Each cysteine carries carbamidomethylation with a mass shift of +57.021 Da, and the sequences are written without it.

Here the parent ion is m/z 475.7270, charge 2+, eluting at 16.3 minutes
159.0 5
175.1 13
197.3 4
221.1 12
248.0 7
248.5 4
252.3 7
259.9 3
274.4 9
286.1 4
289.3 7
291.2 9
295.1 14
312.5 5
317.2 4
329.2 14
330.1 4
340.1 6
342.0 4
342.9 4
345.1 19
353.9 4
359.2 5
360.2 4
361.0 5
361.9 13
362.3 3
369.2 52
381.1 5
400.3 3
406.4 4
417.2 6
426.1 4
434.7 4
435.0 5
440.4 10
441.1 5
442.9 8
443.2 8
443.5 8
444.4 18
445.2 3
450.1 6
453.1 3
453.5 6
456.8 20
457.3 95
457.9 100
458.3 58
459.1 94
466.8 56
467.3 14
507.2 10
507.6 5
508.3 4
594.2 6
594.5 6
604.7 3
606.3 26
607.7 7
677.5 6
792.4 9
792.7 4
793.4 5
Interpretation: TGDAVDGTSK (confidence 0.90)
Modified residues: none; Formula: C37H63N11O18; Mass error: +4.4 ppm; Share of listed intensity explained: 15%; Cleavages seen: 3 of 9; Residues the ladder does not order: T1-G2, D3-A4, D6-K10
Identified fragments: 507.2 (y5) | 606.3 (y6) | 792.4 (y8) | 159.0 (b2) | 345.1 (b4) | 426.1 (b5-18) | 466.8 (prec-18(2+))

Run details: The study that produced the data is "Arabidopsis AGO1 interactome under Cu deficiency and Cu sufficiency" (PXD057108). Species: Arabidopsis thaliana. Sample details: strain: Col-0; material: seedlings; time: 12 days growth; extract: Strep-Tactin affinity purification of TST-AGO1 complexes. Proteins were subjected to digestion with trypsin. Spectra were recorded on Orbitrap Fusion using CID fragmentation. Expect fragment mass errors of up to 0.5 m/z.